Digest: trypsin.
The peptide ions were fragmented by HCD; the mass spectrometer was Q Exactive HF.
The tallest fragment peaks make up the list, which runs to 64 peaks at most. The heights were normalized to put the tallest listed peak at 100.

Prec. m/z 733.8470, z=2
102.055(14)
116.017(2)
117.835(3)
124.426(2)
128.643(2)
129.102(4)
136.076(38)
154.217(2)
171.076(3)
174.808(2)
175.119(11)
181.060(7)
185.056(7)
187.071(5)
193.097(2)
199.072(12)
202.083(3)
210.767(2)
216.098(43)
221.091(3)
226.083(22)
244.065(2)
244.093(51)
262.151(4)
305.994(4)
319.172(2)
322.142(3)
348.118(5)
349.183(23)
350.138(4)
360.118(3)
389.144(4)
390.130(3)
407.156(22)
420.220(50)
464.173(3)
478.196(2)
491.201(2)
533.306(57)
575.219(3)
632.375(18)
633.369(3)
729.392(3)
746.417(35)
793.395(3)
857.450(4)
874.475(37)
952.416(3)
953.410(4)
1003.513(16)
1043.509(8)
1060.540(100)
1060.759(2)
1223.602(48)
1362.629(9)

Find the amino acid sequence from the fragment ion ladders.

Charge 2+ and m/z 733.8470 put the neutral mass of the precursor at 1465.679 Da.

In the y series, reading runs from the C-terminus and begins at water plus a proton (19.018):
y1 175.119: +156.101 = R
y2 262.151: +87.032 = S
y3 349.183: +87.032 = S
y4 420.220: +71.037 = A
y5 533.306: +113.086 = L/I
y6 632.375: +99.069 = V
y7 746.417: +114.042 = N
y8 874.475: +128.058 = Q
y9 1003.513: +129.038 = E
y10 1060.540: +57.027 = G
y11 1223.602: +163.062 = Y
Step from the final y ion to the whole peptide (MH+): 243.08 = a gap that may be D + Q, or E + N, or G + W (this step gives no order)

From a start of one proton (1.007), the b ions read from the N-terminal end:
b2 244.093: +243.086 = a gap that may be D + Q, or E + N, or G + W (this step gives no order)
b3 407.156: +163.063 = Y
b4 464.173: +57.017 = G

Putting the steps together: {243.086}YGEQNVLASSR. This is not a full sequence. Mass does not tell L from I, so L stands for either.

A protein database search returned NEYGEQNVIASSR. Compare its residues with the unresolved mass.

The gap of 243.086 is NE, calculated 243.086.
Peptide mass: 1465.680 Da (calculated).

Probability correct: 0.99
Marked peaks: 102.055 (imm(E)) | 136.076 (imm(Y)) | 175.119 (y1) | 187.071 (internal-GE) | 193.097 (internal-YG-CO) | 216.098 (a2) | 221.091 (internal-YG) | 226.083 (b2-H2O) | 244.093 (b2) | 262.151 (y2) | 349.183 (y3) | 350.138 (internal-EYG) | 389.144 (b3-H2O) | 390.130 (b3-NH3) | 407.156 (b3) | 420.220 (y4) | 464.173 (b4) | 478.196 (internal-YGEQ) | 533.306 (y5) | 632.375 (y6) | 729.392 (y7-NH3) | 746.417 (y7) | 857.450 (y8-NH3) | 874.475 (y8) | 1003.513 (y9) | 1043.509 (y10-NH3) | 1060.540 (y10) | 1223.602 (y11)